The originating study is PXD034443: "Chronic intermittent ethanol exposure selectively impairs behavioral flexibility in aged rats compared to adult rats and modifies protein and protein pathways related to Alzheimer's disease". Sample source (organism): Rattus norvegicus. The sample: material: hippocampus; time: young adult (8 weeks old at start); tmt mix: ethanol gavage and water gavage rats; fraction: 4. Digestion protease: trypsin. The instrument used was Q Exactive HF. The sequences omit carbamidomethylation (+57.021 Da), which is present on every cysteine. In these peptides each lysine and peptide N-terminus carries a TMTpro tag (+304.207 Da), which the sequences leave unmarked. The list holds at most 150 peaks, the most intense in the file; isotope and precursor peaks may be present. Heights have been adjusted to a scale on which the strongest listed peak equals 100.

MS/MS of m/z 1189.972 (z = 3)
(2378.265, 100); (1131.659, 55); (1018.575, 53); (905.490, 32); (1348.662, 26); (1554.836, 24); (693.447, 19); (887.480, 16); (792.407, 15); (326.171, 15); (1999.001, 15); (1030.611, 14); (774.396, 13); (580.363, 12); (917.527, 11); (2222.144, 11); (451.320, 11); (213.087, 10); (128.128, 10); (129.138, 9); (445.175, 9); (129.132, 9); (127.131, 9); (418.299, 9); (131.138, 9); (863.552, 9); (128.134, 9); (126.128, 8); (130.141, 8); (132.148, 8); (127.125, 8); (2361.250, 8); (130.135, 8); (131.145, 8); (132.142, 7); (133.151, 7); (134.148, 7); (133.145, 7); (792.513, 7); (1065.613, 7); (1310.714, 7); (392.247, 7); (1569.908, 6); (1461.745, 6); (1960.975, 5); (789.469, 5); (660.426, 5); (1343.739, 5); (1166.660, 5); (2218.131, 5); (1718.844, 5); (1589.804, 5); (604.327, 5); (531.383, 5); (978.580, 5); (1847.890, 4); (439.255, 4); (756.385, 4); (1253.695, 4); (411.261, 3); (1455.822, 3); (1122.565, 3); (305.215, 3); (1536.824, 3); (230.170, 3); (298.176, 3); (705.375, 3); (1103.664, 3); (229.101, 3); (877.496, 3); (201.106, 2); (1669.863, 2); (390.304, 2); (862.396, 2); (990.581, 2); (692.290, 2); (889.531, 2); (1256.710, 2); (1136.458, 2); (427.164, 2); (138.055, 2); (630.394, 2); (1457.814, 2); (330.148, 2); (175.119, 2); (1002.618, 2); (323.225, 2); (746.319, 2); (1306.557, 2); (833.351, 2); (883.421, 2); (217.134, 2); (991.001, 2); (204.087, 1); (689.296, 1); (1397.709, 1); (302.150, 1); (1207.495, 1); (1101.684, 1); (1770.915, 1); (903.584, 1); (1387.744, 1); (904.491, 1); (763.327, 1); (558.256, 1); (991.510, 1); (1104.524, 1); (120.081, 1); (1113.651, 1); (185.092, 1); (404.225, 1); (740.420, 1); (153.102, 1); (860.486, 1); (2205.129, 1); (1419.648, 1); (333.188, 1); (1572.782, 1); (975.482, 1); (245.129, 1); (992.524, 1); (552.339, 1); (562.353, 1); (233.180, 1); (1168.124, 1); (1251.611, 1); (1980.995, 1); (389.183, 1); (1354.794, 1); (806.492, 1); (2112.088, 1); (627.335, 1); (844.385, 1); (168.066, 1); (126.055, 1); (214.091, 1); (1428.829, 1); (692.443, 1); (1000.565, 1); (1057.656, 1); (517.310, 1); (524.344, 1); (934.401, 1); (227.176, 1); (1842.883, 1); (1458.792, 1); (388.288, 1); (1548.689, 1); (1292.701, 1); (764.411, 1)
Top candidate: SPDTSLLLPDLLPMTDPFGSTSDAVIEK
Estimated confidence: near certain, 99%
Formula: C147[13C]14H261N31[15N]4O52S; Theoretical neutral mass: 3566.8927 Da; Intensity explained: 63%; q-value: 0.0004; Measured neutral mass: 3566.894 Da; Stretches of unproven order: P2-D3, P9-D10, P13-M14, P17-F18
Fragment ions: y1+ (451.320); y2+ (580.363); y3+ (693.447); y4+ (792.513); y5+ (863.552); y6+ (978.580); y7+ (1065.613); y8+ (1166.660); y9+ (1253.695); y10+ (1310.714); y12+ (1554.836); y13+ (1669.863); y14+ (1770.915); y16+ (1999.001); y17+ (2112.088); b1+ (392.247); b3+ (604.327); b4+ (705.375); b5+ (792.407); b6+ (905.490); b7+ (1018.575); b8+ (1131.659); b10+ (1343.739); b12+ (1569.908); y2-H2O+ (562.353); y10-H2O+ (1292.701); y12-H2O+ (1536.824); y16-H2O+ (1980.995); y16-H2O++ (991.001); b5-H2O+ (774.396); b6-H2O+ (887.480); b7-H2O+ (1000.565); b8-H2O+ (1113.651); a5+ (764.411); a6+ (877.496); a7+ (990.581); a8+ (1103.664); int(PD-CO) (185.092); int(PM-CO) (201.106); int(PD) (213.087); int(PF-CO) (217.134); int(LL) (227.176); int(PM) (229.101); int(PF) (245.129); int(PFG) (302.150); int(LPD) (326.171); int(PMT) (330.148); int(PFGS) (389.183); int(LLPD) (439.255); int(PMTD) (445.175); int(PDTSLL) (627.335); int(PMTDPF) (689.296); imm(F) (120.081); cleaved tag (305.215); tag reporter (126.128); tag reporter (127.125); tag reporter (127.131); tag reporter (128.128); tag reporter (128.134); tag reporter (129.132); tag reporter (129.138); tag reporter (130.135); tag reporter (130.141); tag reporter (131.138); tag reporter (131.145); tag reporter (132.142); tag reporter (132.148); tag reporter (133.145); tag reporter (133.151); tag reporter (134.148); int(PD) iso1 (214.091); y16-H2O++ iso1 (991.510)